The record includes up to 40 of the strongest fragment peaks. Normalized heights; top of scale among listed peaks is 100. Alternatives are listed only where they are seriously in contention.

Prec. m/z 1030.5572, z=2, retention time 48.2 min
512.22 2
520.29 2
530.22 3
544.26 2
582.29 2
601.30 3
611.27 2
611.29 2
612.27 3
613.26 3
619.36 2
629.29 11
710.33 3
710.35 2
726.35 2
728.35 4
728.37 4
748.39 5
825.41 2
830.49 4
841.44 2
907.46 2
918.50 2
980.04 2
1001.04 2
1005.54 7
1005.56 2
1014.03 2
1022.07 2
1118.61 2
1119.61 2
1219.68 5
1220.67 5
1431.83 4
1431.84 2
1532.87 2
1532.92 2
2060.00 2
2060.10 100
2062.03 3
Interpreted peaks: 512.22 [b5-H2O], 520.29 [y4], 530.22 [b5], 611.27 [b6-H2O], 612.27 [b6-NH3], 619.36 [y5], 629.29 [b6], 710.35 [b7-H2O], 728.37 [b7], 748.39 [y6], 841.44 [b8], 918.50 [y8], 980.04 [y18^2], 1005.54 [y9], 1118.61 [y10], 1119.61 [y10+i], 1219.68 [y11], 1220.67 [y11+i], 1431.83 [y13], 2060.10 [p]
Suggested sequence: TANDQVVITLSGLEVNMKK
Probability: 99%
Lower-ranked matches: none in contention
Modifications: none
Precursor mass error: +0.7 ppm
Cleavages seen: 11 of 18
Source protein: Insulinase family protein (D1632_00705, A0A3M7LG34)
Precursor neutral mass: 2059.100 Da
Order taken from the database: A2-Q5, G12-L13, N16-K19

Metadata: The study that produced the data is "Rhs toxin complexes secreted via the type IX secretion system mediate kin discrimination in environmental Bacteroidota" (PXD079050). The sample was sourced from Chryseobacterium nematophagum. Recorded for this sample: material: culture supernatant (secreted proteins); genotype: wild type; time: overnight culture; extract: TCA precipitation. Proteolysis: trypsin. Instrument for these spectra: timsTOF HT.